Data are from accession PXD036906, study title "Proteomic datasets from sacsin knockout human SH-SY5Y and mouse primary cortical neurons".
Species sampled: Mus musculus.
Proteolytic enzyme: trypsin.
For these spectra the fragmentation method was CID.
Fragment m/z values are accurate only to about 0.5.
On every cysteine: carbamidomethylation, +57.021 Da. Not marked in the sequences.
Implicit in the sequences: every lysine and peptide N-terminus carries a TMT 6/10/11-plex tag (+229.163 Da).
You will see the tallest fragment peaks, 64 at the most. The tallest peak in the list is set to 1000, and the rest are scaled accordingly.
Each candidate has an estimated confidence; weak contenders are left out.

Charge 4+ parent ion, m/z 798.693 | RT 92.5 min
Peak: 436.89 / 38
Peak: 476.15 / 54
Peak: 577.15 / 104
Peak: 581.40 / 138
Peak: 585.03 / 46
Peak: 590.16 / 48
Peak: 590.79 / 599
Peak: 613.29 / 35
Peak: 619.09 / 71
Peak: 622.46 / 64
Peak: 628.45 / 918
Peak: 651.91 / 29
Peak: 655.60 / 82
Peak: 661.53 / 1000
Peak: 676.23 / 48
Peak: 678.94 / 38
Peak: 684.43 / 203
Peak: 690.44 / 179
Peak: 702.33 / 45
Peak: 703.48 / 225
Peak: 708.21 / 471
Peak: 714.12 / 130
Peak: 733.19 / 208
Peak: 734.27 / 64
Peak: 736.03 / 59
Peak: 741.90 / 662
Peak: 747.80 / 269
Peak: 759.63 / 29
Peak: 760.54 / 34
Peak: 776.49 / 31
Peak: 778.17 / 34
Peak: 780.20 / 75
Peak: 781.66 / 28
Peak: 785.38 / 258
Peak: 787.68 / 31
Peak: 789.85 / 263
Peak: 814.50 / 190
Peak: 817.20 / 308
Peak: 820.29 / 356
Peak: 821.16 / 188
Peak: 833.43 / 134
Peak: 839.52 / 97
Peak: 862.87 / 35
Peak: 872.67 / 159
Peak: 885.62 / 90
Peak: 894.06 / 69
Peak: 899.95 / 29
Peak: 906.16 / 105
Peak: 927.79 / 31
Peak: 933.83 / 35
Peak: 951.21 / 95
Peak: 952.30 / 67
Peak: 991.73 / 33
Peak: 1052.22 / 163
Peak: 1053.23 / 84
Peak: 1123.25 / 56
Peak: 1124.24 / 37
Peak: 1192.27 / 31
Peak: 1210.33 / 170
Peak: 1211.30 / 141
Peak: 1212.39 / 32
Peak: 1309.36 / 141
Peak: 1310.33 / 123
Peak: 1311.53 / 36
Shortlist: {"KLATPTYGDLNHLVSATMSGVTTSLR": 0.99}
Mods: only the fixed ones
Share of listed intensity explained: 54%
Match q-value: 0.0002
Protein match: Tubulin beta-3 chain (Tubb3, Q9ERD7)
Taxon: Mus musculus
Neutral mass: 3190.743 Da
Termini: one end was not made by the enzyme
Order not shown by the fragments: K1-D9, L10-N11, H12-L13, T23-R26
Ions assigned: 577.15 y5, 676.23 y6, 733.19 y7, 820.29 y8, 951.21 y9, 1052.22 y10, 1123.25 y11, 1210.33 y12, 1309.36 y13, 780.20 y15++, 894.06 y17++, 817.20 b11++, 628.45 b13+++, 661.53 b14+++, 690.44 b15+++, 714.12 b16+++, 747.80 b17+++, 839.52 b20+++, 906.16 b22+++, 734.27 y7 isotope, 821.16 y8 isotope, 952.30 y9 isotope, 1053.23 y10 isotope, 1124.24 y11 isotope, 1211.30 y12 isotope, 1310.33 y13 isotope